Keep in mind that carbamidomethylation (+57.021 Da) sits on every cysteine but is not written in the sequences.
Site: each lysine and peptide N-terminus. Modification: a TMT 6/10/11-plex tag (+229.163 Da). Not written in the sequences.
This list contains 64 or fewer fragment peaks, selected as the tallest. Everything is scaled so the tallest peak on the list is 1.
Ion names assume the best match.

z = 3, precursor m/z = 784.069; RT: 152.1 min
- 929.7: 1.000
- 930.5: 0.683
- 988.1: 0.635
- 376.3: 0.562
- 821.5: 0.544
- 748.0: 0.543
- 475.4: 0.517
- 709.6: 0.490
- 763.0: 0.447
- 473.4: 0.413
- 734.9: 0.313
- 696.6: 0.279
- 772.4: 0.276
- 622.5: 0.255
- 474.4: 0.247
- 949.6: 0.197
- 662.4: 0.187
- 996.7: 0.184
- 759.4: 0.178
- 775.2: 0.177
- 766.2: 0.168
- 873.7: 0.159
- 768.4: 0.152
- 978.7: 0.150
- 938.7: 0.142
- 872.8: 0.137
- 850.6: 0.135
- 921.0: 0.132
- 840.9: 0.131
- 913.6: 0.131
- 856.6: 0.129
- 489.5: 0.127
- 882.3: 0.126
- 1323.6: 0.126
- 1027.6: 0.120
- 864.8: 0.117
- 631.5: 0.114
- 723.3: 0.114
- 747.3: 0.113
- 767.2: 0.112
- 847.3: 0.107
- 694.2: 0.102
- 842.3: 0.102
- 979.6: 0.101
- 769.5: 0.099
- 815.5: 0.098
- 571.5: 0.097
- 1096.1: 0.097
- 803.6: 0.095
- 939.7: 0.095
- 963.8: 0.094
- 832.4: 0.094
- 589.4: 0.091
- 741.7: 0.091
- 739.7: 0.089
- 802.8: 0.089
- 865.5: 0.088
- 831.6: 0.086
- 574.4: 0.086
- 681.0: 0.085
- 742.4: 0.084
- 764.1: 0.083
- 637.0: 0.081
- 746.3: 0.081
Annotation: 376.3 = y1, 475.4 = y2, 622.5 = y3, 709.6 = y4, 856.6 = y5, 913.6 = y6, 1027.6 = y7, 850.6 = b6, 949.6 = b7, 1323.6 = b10, 662.4 = b10 2+, 748.0 = b12 2+, 821.5 = b13 2+, 938.7 = b15 2+, 988.1 = b16 2+, 929.7 = b15-H2O 2+, 832.4 = y12 2+ or b6-H2O
Shortlist:
- ANGQSYVCDVNGFSFVK | 0.99
Chemical formula: C99[13C]8H162N24[15N]2O31S; Calculated mass: 2349.1829 Da; Matched intensity: 45%; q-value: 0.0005; Protein: Inositol hexakisphosphate and diphosphoinositol-pentakisphosphate kinase 2 (PPIP5K2, O43314); Location: 313-329; Species: Homo sapiens; Precursor neutral mass: 2349.185 Da; Stretches of unproven order: A1-Y6, C8-V10

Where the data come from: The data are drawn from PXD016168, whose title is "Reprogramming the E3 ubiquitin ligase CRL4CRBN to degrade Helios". The biological material was derived from Homo sapiens. Sample conditions: run type: fraction series; strain: Jurkat; material: cells; health: T-cell acute lymphoblastic leukemia cell line; time: 4 hours; tmt channels: vehicle (DMSO) x3, ALV1 1 µM, ALV2 1 µM; fraction: 11. Cleavage enzyme: trypsin. Recorded with CID fragmentation (instrument: Orbitrap Fusion Lumos). Fragment masses are of low resolution, good to about 0.5 m/z.